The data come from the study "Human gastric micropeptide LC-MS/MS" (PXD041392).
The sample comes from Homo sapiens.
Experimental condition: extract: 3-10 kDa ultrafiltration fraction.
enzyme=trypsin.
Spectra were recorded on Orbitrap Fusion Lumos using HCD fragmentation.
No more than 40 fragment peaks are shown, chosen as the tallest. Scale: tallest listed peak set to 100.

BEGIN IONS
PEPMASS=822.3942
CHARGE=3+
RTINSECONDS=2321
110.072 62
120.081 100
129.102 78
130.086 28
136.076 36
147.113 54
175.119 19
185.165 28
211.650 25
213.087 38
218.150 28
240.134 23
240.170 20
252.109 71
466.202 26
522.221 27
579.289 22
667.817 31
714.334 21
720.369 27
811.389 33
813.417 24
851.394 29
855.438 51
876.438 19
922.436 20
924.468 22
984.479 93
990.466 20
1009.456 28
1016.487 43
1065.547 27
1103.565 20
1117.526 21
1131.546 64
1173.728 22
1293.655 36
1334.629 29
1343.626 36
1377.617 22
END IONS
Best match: [+26.0157]-LRFPAEDEFPDLSAHNNHMAK
Probability correct: 0.35
Lower-ranked matches: another sequence or form (confidence 0.65)
Precursor neutral mass: 2464.161 Da
Peak assignments: 147.113 y1; 218.150 y2; 714.334 y6; 851.394 y7; 922.436 y8; 1009.456 y9; 1334.629 y12; 667.817 y12(2+); 855.438 b7; 984.479 b8; 1131.546 b9; 1343.626 b11; 990.466 b17(2+); 129.102 y1-H2O; 130.086 y1-NH3; 213.087 internal PD; 252.109 internal HN; 110.072 imm(H); 120.081 imm(F)